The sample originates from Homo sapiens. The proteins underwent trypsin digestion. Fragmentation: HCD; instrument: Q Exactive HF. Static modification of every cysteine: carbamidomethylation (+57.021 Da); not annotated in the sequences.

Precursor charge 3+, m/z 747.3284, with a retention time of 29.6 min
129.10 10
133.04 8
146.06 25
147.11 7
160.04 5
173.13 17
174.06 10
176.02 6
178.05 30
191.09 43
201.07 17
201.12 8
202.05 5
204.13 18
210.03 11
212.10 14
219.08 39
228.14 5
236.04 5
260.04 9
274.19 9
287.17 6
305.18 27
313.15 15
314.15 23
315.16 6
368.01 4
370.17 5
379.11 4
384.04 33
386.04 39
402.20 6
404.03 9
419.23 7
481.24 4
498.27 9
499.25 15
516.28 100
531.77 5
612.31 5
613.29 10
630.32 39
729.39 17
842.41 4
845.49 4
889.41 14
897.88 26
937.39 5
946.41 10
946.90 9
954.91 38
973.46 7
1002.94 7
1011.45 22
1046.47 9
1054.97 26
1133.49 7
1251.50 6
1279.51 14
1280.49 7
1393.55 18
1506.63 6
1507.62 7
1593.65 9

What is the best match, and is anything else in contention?
1. MSLNGQRGECW(diox)CVNPNTGK (confidence 90%)

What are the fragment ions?
147.11 → y1
204.13 → y2
305.18 → y3
419.23 → y4
516.28 → y5
630.32 → y6
729.39 → y7
897.88 → y15²⁺
954.91 → y16²⁺
1011.45 → y17²⁺
1054.97 → y18²⁺
219.08 → b2
973.46 → b9
1133.49 → b10
129.10 → y1-H2O
287.17 → y3-H2O
402.20 → y4-NH3
498.27 → y5-H2O
499.25 → y5-NH3
612.31 → y6-H2O
613.29 → y6-NH3
1002.94 → y17-NH3²⁺
201.07 → b2-H2O
314.15 → b3-H2O
191.09 → a2
173.13 → int(SL-CO)
201.12 → int(SL)
212.10 → int(NP)
228.14 → int(LN)
313.15 → int(PNT)
370.17 → int(PNTG)
379.11 → int(CW(diox))
133.04 → imm. C(cam)